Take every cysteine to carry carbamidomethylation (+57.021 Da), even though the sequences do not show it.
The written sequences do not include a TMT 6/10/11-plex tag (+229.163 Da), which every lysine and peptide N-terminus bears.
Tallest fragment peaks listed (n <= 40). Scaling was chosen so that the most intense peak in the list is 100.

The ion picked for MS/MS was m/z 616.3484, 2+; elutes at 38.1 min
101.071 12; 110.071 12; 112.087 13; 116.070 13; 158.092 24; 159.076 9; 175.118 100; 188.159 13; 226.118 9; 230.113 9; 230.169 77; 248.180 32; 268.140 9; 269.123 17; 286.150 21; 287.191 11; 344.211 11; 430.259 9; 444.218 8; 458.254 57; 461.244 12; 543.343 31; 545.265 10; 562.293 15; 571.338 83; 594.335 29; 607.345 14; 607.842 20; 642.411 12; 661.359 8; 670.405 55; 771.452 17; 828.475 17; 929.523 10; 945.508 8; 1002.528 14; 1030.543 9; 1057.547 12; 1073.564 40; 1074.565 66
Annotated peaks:
101.071 Q immonium
112.087 R-NH3 immonium
158.092 y1-NH3
159.076 int(TG)
175.118 y1
230.113 int(TQ)
230.169 tag ion
286.150 y2-NH3
287.191 b1
344.211 b2
430.259 a3
444.218 y4-NH3
458.254 b3
461.244 y4
543.343 a4
545.265 y5-NH3
562.293 y5
571.338 b4
607.345 prec-H2O^2
607.842 prec-NH3^2
642.411 a5
661.359 y6
670.405 b5
771.452 b6
828.475 b7
929.523 b8
945.508 y9
ID: GGNLVTGTQR (high)
Elemental formula: C48[13C]4H91N16[15N]O17
Monoisotopic mass: 1230.6883 Da
Share of listed intensity explained: 71%
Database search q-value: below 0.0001
From protein: Protein KHNYN (Khnyn, Q80U38)
Measured neutral mass: 1230.682 Da
Order not fixed by the main ion series: none

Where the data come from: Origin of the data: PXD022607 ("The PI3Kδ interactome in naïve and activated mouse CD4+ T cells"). Species sampled: Mus musculus. Sample conditions: material: CD4+ T cell blasts; extract: streptavidin affinity purification; mixed: p110δ-AviTag vs control pull-down, unstimulated vs TCR-stimulated. Digestion protease: trypsin. For these measurements the instrument was Q Exactive Plus and fragmentation was done by HCD.